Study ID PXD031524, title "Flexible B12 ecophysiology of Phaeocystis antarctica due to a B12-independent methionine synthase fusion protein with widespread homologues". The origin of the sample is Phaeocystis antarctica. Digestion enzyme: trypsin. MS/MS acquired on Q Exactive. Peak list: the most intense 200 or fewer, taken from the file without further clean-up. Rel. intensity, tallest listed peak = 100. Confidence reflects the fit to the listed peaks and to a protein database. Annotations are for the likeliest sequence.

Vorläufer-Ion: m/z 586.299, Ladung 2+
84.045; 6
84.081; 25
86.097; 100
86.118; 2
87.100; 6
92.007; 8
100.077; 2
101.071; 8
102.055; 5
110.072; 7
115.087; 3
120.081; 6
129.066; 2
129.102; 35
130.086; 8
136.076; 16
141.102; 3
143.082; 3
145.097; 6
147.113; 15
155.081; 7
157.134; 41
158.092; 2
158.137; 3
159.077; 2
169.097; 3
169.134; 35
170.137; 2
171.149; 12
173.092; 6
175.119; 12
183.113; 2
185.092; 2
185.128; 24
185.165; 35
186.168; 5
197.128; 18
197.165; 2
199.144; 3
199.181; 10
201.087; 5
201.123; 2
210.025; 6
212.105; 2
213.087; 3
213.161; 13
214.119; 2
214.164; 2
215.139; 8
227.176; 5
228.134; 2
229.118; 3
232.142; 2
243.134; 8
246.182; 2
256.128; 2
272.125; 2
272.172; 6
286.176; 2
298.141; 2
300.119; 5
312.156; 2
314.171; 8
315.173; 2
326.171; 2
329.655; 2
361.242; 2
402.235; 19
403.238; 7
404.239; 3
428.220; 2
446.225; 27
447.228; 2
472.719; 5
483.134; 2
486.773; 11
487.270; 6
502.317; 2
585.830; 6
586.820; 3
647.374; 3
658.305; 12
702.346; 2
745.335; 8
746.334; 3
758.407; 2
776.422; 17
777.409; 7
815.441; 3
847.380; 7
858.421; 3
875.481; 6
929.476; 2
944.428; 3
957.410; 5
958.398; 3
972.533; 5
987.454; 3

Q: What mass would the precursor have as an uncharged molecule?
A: It is 1170.583 Da, since (m/z − 1.00728) × 2 gives that value.

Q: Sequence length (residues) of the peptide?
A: Residues: 11.

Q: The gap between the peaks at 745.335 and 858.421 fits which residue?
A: Gap: 113.086 | Match: leucine or isoleucine (L/I) | Residue mass: 113.084

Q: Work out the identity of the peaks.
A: 84.05 [imm. E-H2O], 84.08 [imm. K-NH3], 86.10 [imm. L/I], 87.10 [imm. L/I isotope], 102.06 [imm. E], 129.10 [y1-H2O], 130.09 [y1-NH3], 147.11 [y1], 157.13 [a2], 158.14 [a2 isotope], 185.13 [b2], 272.13 [y5-H2O 2+], 286.18 [a3], 300.12 [SPD internal], 314.17 [b3], 315.17 [b3 isotope], 329.66 [y6 2+], 446.23 [y4], 447.23 [y4 isotope], 658.31 [y6], 745.34 [y7], 746.33 [y7 isotope], 858.42 [y8], 987.45 [y9]

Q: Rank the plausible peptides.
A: {"AIELSPDPSDK": 0.99}